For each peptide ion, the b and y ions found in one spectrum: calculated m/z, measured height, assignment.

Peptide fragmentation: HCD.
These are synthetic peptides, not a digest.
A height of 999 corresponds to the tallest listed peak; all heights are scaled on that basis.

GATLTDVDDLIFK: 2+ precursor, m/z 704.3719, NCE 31
(129.066 40) [b2+]
(147.113 130) [y1+]
(230.114 509) [b3+]
(294.181 300) [y2+]
(343.198 60) [b4+]
(407.265 120) [y3+]
(444.245 60) [b5+]
(520.349 90) [y4+]
(635.376 100) [y5+]
(640.343 50) [y11++]
(675.861 30) [y12++]
(750.403 200) [y6+]
(773.368 20) [b8+]
(849.472 220) [y7+]
(964.499 509) [y8+]
(1065.546 999) [y9+]
(1178.630 170) [y10+]
(1279.678 30) [y11+]

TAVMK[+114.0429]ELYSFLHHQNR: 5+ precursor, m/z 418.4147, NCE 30
(145.085 40) [y2++]
(173.092 400) [b2+]
(175.119 90) [y1+]
(231.118 30) [y5+++]
(272.160 190) [b3+]
(277.643 140) [y4++]
(289.162 60) [y2+]
(346.173 470) [y5++]
(401.200 30) [y9+++]
(402.715 260) [y6++]
(417.220 250) [y3+]
(476.249 280) [y7++]
(519.765 999) [y8++]
(554.279 689) [y4+]
(562.622 40) [y12+++]
(601.297 420) [y9++]
(657.839 100) [y10++]
(691.338 370) [y5+]
(722.360 140) [y11++]
(774.381 60) [b6+]
(804.422 130) [y6+]
(1038.523 30) [y8+]

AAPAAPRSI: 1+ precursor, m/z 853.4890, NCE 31
(240.134 999) [b3+]
(311.171 848) [b4+]
(382.208 726) [b5+]
(472.288 878) [y4+]
(543.325 212) [y5+]
(635.362 636) [b7+]
(711.415 787) [y7+]
(722.394 333) [b8+]

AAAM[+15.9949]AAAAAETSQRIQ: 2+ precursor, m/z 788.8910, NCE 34
(143.081 180) [b2+]
(147.076 80) [y1+]
(214.119 579) [b3+]
(260.160 40) [y2+]
(361.154 639) [b4+]
(416.262 120) [y3+]
(432.191 529) [b5+]
(503.228 390) [b6+]
(544.320 90) [y4+]
(574.265 240) [b7+]
(631.352 180) [y5+]
(645.302 100) [b8+]
(716.340 30) [b9+]
(732.400 400) [y6+]
(861.442 380) [y7+]
(932.480 759) [y8+]
(1003.517 909) [y9+]
(1074.554 999) [y10+]
(1145.591 649) [y11+]
(1216.628 480) [y12+]
(1317.622 20) [b14+]
(1363.663 20) [y13+]

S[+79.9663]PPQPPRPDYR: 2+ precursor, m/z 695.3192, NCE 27
(175.119 20) [y1+]
(338.182 609) [y2+]
(450.738 40) [y7++]
(514.767 10) [y8++]
(550.262 10) [y4+]
(563.294 100) [y9++]
(611.820 999) [y10++]
(900.469 30) [y7+]
(1028.527 20) [y8+]
(1052.456 140) [b9+]

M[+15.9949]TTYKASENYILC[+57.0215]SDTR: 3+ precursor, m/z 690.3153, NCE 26
(175.119 20) [y1+]
(249.090 70) [b2+]
(276.167 170) [y2+]
(319.632 50) [y5++]
(350.138 10) [b3+]
(376.174 110) [y6++]
(391.194 30) [y3+]
(432.716 50) [y7++]
(478.226 140) [y4+]
(521.729 170) [b9++]
(571.269 10) [y9++]
(603.261 380) [b10++]
(638.256 549) [y5+]
(659.803 90) [b11++]
(716.345 20) [b12++]
(751.340 999) [y6+]
(778.872 10) [y13++]
(860.404 20) [y14++]
(864.424 280) [y7+]
(910.928 80) [y15++]
(928.408 70) [b8+]
(1027.488 40) [y8+]
(1042.451 180) [b9+]
(1141.531 30) [y9+]
(1205.514 180) [b10+]
(1318.598 50) [b11+]

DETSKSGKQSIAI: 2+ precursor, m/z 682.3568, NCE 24
(132.102 40) [y1+]
(203.139 240) [y2+]
(245.077 539) [b2+]
(316.223 60) [y3+]
(346.124 230) [b3+]
(403.255 40) [y4+]
(433.157 90) [b4+]
(466.282 50) [y9++]
(481.233 50) [b9++]
(509.798 120) [y10++]
(524.749 110) [b10++]
(531.314 60) [y5+]
(560.322 450) [y11++]
(561.251 110) [b5+]
(581.291 799) [b11++]
(616.810 999) [b12++]
(624.843 390) [y12++]
(648.284 120) [b6+]
(705.305 70) [b7+]
(716.430 140) [y7+]
(803.462 380) [y8+]
(833.400 110) [b8+]
(931.557 100) [y9+]
(961.458 100) [b9+]
(1018.589 80) [y10+]
(1048.491 80) [b10+]
(1119.637 50) [y11+]
(1161.575 110) [b11+]

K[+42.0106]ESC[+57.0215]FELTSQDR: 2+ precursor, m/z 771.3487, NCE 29
(175.119 120) [y1+]
(290.146 70) [y2+]
(300.155 410) [b2+]
(387.187 190) [b3+]
(418.204 120) [y3+]
(505.237 310) [y4+]
(547.218 20) [b4+]
(606.284 430) [y5+]
(694.286 20) [b5+]
(719.368 350) [y6+]
(823.329 50) [b6+]
(848.411 320) [y7+]
(936.413 20) [b7+]
(995.479 410) [y8+]
(1155.510 250) [y9+]
(1242.542 999) [y10+]
(1371.584 180) [y11+]

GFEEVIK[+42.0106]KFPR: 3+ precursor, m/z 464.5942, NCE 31
(175.119 140) [y1+]
(205.097 360) [b2+]
(272.172 360) [y2+]
(274.171 20) [y4++]
(334.140 20) [b3+]
(359.224 350) [y5++]
(415.766 370) [y6++]
(419.240 529) [y3+]
(465.300 579) [y7++]
(529.821 440) [y8++]
(547.335 629) [y4+]
(594.343 999) [y9++]
(667.877 20) [y10++]
(717.441 789) [y5+]
(830.525 579) [y6+]
(929.593 180) [y7+]

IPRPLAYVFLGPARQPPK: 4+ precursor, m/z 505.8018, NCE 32
(147.113 50) [y1+]
(171.113 30) [y3++]
(211.144 30) [b2+]
(232.653 10) [b4++]
(235.142 90) [y4++]
(244.166 80) [y2+]
(289.195 30) [b5++]
(324.713 40) [b6++]
(341.218 230) [y3+]
(367.245 30) [b3+]
(370.885 20) [y10+++]
(397.238 180) [y7++]
(406.245 40) [b7++]
(425.748 539) [y8++]
(455.779 20) [b8++]
(464.298 20) [b4+]
(469.277 20) [y4+]
(482.290 470) [y9++]
(529.313 30) [b9++]
(555.825 889) [y10++]
(577.382 90) [b5+]
(604.021 30) [y16+++]
(605.359 300) [y11++]
(625.378 30) [y5+]
(636.372 999) [y17+++]
(648.419 500) [b6+]
(686.890 80) [y12++]
(696.415 20) [y6+]
(698.411 150) [b13++]
(722.409 50) [y13++]
(793.468 160) [y7+]
(811.482 400) [b7+]
(827.477 30) [y15++]
(850.489 380) [y8+]
(910.551 90) [b8+]
(963.573 100) [y9+]
(1057.619 40) [b9+]
(1110.642 40) [y10+]

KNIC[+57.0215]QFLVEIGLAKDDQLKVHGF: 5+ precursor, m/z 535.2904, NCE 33
(166.086 509) [y1+]
(223.108 160) [y2+]
(230.121 100) [y4++]
(243.145 70) [b2+]
(258.634 90) [b4++]
(315.171 20) [y8+++]
(322.663 140) [b5++]
(350.711 10) [y6++]
(356.229 400) [b3+]
(360.167 649) [y3+]
(396.197 70) [b6++]
(414.740 30) [y7++]
(452.739 20) [b7++]
(457.586 20) [y12+++]
(459.235 160) [y4+]
(472.253 70) [y8++]
(476.593 120) [y13+++]
(502.273 30) [b8++]
(514.288 310) [y14+++]
(516.260 330) [b4+]
(529.767 40) [y9++]
(557.302 210) [y15+++]
(587.330 150) [y5+]
(590.325 310) [y16+++]
(593.814 180) [y10++]
(623.337 20) [b10++]
(628.019 70) [y17+++]
(629.333 350) [y11++]
(644.318 589) [b5+]
(677.042 10) [y18+++]
(685.875 140) [y12++]
(700.414 70) [y6+]
(714.386 999) [y13++]
(743.908 20) [b13++]
(770.928 629) [y14++]
(791.387 320) [b6+]
(828.473 40) [y7+]
(835.449 470) [y15++]
(836.453 200) [b22+++]
(884.983 190) [y16++]
(904.471 50) [b7+]
(941.525 30) [y17++]
(943.500 40) [y8+]
(1058.526 80) [y9+]
(1186.621 20) [y10+]
(1257.659 20) [y11+]

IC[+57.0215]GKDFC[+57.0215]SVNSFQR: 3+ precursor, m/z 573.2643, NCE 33
(175.119 120) [y1+]
(274.122 140) [b2+]
(303.178 80) [y2+]
(331.143 20) [b3+]
(441.186 30) [b7++]
(450.246 140) [y3+]
(484.702 30) [b8++]
(537.278 350) [y4+]
(574.265 30) [b5+]
(651.321 999) [y5+]
(694.325 70) [y11++]
(721.334 40) [b6+]
(722.836 200) [y12++]
(750.389 200) [y6+]
(802.851 410) [y13++]
(837.421 300) [y7+]
(881.364 20) [b7+]
(968.396 70) [b8+]
(997.452 160) [y8+]
(1144.520 120) [y9+]
(1259.547 150) [y10+]

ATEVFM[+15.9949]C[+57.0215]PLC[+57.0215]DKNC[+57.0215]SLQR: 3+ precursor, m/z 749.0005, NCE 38
(173.092 348) [b2+]
(175.119 539) [y1+]
(302.135 303) [b3+]
(303.178 213) [y2+]
(401.203 112) [b4+]
(416.262 90) [y3+]
(503.294 303) [y4+]
(590.763 337) [y9++]
(647.306 191) [y10++]
(663.324 438) [y5+]
(695.832 719) [y11++]
(775.847 348) [y12++]
(777.367 763) [y6+]
(905.462 797) [y7+]
(1020.489 595) [y8+]
(1180.520 853) [y9+]
(1293.604 236) [y10+]
(1390.657 999) [y11+]
(1550.687 247) [y12+]